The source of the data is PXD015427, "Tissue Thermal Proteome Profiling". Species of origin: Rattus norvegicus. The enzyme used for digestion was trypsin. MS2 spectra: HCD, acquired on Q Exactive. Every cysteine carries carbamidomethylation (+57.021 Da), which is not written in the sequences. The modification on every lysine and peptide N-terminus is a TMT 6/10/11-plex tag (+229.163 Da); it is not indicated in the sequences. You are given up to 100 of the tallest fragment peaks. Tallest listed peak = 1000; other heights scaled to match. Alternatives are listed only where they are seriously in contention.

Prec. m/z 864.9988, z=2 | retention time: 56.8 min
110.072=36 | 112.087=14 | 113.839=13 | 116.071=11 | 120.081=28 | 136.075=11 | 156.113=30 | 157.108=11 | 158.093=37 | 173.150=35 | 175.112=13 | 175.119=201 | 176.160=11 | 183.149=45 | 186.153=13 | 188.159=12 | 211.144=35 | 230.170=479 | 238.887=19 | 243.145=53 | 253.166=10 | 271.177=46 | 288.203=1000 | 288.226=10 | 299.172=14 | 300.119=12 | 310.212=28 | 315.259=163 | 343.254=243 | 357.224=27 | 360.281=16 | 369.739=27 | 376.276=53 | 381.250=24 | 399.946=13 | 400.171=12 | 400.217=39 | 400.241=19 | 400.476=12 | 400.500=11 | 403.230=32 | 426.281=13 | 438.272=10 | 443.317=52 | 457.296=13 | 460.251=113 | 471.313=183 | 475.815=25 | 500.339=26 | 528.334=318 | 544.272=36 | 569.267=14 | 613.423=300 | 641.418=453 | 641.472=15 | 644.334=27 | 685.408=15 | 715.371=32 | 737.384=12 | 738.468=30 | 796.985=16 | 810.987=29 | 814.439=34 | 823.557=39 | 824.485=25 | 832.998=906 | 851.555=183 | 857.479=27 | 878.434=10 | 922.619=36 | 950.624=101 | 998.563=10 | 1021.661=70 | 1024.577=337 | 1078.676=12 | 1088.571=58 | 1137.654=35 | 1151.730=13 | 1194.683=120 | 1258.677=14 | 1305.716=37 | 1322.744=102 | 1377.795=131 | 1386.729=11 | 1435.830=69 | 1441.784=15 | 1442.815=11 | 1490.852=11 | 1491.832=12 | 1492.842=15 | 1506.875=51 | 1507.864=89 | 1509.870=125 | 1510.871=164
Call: LQGLPIVAGTM[+15.9949]DIR (confidence 99%)
PTMs: oxidation on M11
Molecular formula: C73[13C]4H134N19[15N]O22S
Monoisotopic mass: 1727.9807 Da
Cleavages seen: 12 of 13
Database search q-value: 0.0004
From protein: RNA-binding protein 12 (Rbm12, A0A9K3Y8G9)
Protein positions: 7-20
Organism: Rattus norvegicus
Precursor neutral mass: 1727.983 Da
Order not shown by the fragments: T10-M11
Peak labels: immonium R-NH3 (112.087), y1-H2O (157.108), y1-NH3 (158.093), y1 (175.119), int(LP-CO) (183.149), int(LP) (211.144), tag ion (230.170), y2-NH3 (271.177), y2 (288.203), int(QGL) (299.172), int(PIV) (310.212), a1 (315.259), b1 (343.254), int(GLPI) (381.250), y3 (403.230), int(PIVAG) (438.272), a2 (443.317), b2 (471.313), a3 (500.339), b3 (528.334), a4 (613.423), b4 (641.418), y6-CH4SO (644.334), y7-CH4SO (715.371), b5 (738.468), y8-CH4SO (814.439), a6 (823.557), prec-CH4SO(2+) (832.998), b6 (851.555), y8 (878.434), b7 (950.624), b8 (1021.661), y10-CH4SO (1024.577), b9 (1078.676), y10 (1088.571), y11-CH4SO (1137.654), y12-CH4SO (1194.683), y12 (1258.677), y13-CH4SO (1322.744), b12-CH4SO (1377.795), y13 (1386.729), b12 (1441.784)